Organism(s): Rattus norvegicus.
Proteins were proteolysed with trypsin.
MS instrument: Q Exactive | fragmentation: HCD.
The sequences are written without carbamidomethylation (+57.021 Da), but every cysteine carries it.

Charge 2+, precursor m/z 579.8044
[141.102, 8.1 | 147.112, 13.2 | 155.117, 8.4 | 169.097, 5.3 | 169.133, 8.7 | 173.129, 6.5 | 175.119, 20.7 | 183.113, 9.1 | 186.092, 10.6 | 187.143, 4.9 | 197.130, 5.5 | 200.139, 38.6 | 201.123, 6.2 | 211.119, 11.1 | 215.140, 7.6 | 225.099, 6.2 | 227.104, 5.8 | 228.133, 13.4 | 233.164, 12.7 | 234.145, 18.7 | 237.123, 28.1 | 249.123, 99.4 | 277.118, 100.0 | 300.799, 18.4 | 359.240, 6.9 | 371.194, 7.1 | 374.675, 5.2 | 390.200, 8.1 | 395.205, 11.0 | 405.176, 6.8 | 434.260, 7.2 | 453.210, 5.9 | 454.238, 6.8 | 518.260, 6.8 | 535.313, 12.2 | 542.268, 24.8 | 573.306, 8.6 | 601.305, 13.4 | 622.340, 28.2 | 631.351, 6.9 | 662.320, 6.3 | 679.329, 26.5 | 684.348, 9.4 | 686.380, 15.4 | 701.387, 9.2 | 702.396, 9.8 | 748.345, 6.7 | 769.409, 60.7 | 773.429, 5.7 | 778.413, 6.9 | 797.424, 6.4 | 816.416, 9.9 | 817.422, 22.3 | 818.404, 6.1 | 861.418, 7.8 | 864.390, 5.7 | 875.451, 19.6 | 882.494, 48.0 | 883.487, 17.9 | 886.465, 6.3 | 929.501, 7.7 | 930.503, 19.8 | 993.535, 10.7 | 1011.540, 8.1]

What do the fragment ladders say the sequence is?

The neutral mass of the precursor (m/z 579.8044, 2+) is 1157.594 Da.

y series read C-terminus first; origin at water plus a proton (19.018):
y1 147.112: +128.094 = K
y2 234.145: +87.033 = S
y4 434.260: +200.115 = a gap (could be L/I + S, or T + V, in either order)
y5 535.313: +101.053 = T
y6 622.340: +87.027 = S
y7 769.409: +147.069 = F
y8 882.494: +113.085 = L/I
y9 1011.540: +129.046 = E
Step from the final y ion to the whole peptide (MH+): 147.06 = F

b series, read from the N-terminus, beginning at a proton (1.007):
b2 277.118: +276.111 = a gap (could be E + F, in either order)
b3 390.200: +113.082 = L/I

The steps fix FELFST<200.115>SK, where a mass stands for residues that they leave open. I and L are not distinguished.

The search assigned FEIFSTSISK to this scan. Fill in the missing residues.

SI accounts for the 200.115 gap (calc. 200.116).
Whole peptide: calculated 1157.597 Da, measured 1157.594.

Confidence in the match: firm, 99%
Peaks accounted for: 147.112: y1+; 234.145: y2+; 434.260: y4+; 535.313: y5+; 622.340: y6+; 769.409: y7+; 882.494: y8+; 1011.540: y9+; 277.118: b2+; 390.200: b3+; 993.535: y9-H2O+; 249.123: a2+; 173.129: SI-CO internal; 183.113: SI-H2O internal; 201.123: SI internal